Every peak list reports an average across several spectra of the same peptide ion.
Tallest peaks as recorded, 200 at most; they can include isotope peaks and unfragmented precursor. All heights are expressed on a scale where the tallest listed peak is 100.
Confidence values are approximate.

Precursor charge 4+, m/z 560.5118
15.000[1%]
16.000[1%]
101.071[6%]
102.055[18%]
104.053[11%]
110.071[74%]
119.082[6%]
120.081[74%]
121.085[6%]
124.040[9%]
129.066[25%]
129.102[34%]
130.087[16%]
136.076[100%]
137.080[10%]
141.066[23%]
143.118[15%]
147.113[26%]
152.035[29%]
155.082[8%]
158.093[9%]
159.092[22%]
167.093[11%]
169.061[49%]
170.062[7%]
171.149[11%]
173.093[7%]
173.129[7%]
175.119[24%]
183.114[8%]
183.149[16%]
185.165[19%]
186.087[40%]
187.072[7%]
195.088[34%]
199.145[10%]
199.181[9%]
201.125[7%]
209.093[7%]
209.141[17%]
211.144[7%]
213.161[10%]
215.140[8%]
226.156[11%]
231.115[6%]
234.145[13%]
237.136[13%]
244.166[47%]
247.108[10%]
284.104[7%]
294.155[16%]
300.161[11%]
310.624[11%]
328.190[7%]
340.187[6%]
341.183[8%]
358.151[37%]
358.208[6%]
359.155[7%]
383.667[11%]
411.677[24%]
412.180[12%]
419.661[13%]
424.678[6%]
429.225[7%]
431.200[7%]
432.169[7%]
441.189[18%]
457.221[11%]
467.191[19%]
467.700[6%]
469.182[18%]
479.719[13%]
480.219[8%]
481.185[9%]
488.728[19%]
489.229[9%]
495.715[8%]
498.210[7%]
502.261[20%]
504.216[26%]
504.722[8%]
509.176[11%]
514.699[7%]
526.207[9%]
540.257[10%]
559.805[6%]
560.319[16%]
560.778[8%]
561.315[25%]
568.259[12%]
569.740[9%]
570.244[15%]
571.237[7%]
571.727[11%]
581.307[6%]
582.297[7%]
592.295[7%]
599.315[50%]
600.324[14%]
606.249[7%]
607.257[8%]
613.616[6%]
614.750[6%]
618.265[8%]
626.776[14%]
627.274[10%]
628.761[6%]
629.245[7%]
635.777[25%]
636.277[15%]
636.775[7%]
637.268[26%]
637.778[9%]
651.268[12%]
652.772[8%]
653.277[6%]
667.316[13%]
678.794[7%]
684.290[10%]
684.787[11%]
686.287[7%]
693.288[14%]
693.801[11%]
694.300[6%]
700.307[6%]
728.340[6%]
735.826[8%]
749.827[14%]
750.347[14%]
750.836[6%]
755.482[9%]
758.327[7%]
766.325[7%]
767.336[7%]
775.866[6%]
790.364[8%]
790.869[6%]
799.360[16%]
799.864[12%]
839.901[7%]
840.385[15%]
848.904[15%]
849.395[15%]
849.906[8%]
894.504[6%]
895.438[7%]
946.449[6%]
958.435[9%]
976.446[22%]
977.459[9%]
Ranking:
1) GQYGHVVIDMYPLEPGSNPK with a potassium ion in place of a proton (+37.956 Da); the site is not settled: 0.99
Protein's organism: Escherichia coli
Fragment assignments: imm. Y at 136.076; imm. H at 110.071; y6 at 599.315; b2-NH3 at 169.061; y2 at 244.166; b2 at 186.087; int(YGH) at 358.151; y1-H2O at 129.102; int(GH) at 195.088; y1 at 147.113; y11++ at 635.777; y9 at 976.446; y5 at 502.261; int(VI-CO) at 185.165; y9++ at 488.728; int(HV-CO) at 209.141; int(GHV) at 294.155; y1-NH3 at 130.087; y14++ at 799.360; int(PL-CO) at 183.149; y15-NH3++ at 840.385; y15++ M+1 at 849.395; y11++ M+1 at 636.277; y15++ at 848.904; y12++ at 693.288; y13++ at 749.827; y11-H2O++ at 626.776; y6 M+1 at 600.324; int(HV) at 237.136; y9-H2O++ at 479.719; y14++ M+1 at 799.864; imm. M at 104.053; int(VV-CO) at 171.149; int(YGHV) at 457.221; y12-NH3++ at 684.787; y7++ at 383.667; int(GH-CO) at 167.093; y2-H2O at 226.156; y12++ M+1 at 693.801; y6++ at 300.161; y11-H2O++ M+1 at 627.274; int(VV) at 199.145; int(VI) at 213.161; y12-H2O++ at 684.290; imm. Y M+1 at 137.080; a2 at 158.093; y9++ M+1 at 489.229; b5-NH3 at 526.207; y9-H2O at 958.435; y9 M+1 at 977.459; y3-NH3 at 341.183; y9-H2O++ M+1 at 480.219; y14-H2O++ at 790.364; y15++ M+2 at 849.906; int(PG) at 155.082; y8-H2O++ at 431.200; y6-NH3 at 582.297; b2-NH3 M+1 at 170.062; int(PL) at 211.144; y11++ M+2 at 636.775; y15-H2O++ at 839.901; int(VID) at 328.190; int(YGH) M+1 at 359.155; y7 at 766.325; y14-H2O++ M+1 at 790.869; y12++ M+2 at 694.300; imm. Q at 101.071; y3 at 358.208; y6-H2O at 581.307

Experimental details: The sample comes from Escherichia coli. Peptides were fragmented with HCD.